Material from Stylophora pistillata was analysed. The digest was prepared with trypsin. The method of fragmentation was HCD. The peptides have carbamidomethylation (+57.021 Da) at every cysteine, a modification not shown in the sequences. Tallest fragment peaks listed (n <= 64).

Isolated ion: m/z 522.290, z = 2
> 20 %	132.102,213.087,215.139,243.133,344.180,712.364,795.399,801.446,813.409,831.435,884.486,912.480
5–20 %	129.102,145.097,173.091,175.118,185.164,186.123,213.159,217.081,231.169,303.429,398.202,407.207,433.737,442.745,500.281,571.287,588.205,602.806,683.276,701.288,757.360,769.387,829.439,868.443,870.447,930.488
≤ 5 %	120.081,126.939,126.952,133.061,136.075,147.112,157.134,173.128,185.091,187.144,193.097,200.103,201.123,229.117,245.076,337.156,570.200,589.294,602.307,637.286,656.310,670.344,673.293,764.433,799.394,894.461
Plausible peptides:
1. LETRPDTVL, 0.99
Elemental formula: C45H78N12O16; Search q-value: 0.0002; Species: Stylophora pistillata
Labelled peaks:
132.102	y1
173.128	TV-CO internal
185.091	PD-CO internal
201.123	TV internal
213.087	PD internal
213.159	y2-H2O
215.139	a2
217.081	DT internal
231.169	y2
243.133	b2
344.180	b3
398.202	b7-H2O++
407.207	b7++
500.281	b4
712.364	b6
795.399	b7-H2O
801.446	y7
813.409	b7
884.486	a8
894.461	b8-H2O
912.480	b8
930.488	y8